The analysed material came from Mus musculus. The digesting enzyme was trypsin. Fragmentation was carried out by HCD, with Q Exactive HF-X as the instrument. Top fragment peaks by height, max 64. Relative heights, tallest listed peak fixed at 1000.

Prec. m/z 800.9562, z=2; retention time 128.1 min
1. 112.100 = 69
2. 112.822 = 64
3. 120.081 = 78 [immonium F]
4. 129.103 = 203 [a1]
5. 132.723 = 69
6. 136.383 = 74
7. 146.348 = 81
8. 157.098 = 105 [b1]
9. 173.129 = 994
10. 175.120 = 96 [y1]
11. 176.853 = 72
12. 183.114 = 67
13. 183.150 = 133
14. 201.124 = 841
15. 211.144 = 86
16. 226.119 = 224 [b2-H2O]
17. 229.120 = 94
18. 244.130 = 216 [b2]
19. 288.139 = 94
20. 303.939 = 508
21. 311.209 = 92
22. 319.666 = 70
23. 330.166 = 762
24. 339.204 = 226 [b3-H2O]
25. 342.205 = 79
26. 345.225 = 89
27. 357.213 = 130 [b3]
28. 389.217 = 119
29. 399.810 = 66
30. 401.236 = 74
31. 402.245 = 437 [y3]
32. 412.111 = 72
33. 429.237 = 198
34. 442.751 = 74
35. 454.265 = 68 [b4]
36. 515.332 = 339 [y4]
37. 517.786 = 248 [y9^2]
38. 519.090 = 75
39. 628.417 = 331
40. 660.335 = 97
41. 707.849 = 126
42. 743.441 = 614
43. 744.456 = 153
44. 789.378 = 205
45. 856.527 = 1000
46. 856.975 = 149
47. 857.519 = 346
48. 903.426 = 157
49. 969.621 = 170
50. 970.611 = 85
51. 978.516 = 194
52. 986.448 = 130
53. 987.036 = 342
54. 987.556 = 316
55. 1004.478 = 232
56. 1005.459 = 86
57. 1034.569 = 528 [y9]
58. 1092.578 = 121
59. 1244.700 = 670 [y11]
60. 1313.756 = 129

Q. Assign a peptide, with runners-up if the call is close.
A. (carb)-ISLPLPTFSSLNLR (85%); else something unlisted (15%)

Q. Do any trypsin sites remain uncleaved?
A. No missed cleavages.

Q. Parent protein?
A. Vimentin (Vim, P20152), residues 411 to 424.

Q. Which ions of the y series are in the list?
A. y1, y3, y4, y9 and y11.